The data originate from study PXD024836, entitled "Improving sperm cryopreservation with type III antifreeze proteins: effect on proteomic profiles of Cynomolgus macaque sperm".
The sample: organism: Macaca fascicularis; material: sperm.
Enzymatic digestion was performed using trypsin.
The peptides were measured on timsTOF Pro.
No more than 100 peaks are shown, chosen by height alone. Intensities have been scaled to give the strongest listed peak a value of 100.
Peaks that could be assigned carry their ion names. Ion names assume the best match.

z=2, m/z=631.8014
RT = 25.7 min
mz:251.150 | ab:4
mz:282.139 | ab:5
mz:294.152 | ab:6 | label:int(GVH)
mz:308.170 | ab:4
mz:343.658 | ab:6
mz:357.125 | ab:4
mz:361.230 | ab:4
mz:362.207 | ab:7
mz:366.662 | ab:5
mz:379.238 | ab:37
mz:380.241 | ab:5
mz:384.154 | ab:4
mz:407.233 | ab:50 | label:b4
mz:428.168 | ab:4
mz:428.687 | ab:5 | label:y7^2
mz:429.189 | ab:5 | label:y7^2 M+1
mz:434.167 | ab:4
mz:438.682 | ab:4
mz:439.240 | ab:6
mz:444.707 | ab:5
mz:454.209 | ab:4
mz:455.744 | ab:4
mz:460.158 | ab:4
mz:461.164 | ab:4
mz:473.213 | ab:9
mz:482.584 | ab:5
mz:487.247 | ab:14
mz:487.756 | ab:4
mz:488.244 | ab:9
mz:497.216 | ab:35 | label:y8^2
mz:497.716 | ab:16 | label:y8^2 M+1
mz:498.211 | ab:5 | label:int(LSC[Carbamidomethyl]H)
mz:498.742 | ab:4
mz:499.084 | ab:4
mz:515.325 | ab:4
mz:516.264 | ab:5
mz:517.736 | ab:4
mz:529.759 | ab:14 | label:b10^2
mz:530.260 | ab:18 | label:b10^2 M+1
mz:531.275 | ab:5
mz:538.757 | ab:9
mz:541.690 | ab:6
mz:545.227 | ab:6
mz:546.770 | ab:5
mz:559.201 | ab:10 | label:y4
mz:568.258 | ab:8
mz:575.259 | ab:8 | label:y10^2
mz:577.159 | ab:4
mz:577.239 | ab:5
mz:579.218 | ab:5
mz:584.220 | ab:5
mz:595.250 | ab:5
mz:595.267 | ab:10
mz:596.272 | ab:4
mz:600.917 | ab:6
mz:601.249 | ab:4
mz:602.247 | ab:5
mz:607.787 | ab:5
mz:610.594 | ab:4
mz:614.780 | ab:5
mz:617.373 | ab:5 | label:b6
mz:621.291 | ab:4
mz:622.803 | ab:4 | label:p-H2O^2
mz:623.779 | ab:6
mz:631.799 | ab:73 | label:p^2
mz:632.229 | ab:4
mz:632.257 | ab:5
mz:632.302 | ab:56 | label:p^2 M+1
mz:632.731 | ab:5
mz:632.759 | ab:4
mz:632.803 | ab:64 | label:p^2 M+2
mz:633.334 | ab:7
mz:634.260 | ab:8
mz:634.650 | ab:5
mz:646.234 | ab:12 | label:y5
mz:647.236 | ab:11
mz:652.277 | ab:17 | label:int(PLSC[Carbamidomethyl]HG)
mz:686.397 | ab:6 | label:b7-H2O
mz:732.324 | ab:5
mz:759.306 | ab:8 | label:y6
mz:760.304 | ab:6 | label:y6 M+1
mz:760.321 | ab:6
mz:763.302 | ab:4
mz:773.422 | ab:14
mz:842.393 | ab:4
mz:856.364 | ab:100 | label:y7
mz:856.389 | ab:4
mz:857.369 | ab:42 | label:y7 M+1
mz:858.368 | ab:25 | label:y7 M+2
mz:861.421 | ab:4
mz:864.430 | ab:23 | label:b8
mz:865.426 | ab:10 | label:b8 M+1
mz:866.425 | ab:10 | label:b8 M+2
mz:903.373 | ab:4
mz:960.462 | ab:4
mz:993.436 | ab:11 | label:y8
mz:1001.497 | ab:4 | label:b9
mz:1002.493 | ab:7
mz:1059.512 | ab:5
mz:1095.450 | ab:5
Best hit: LGVHPLSC[Carbamidomethyl]HGW
Conf.: 99%
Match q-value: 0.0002
Specificity: one end was not made by the enzyme
Order not fixed by the main ion series: G2-V3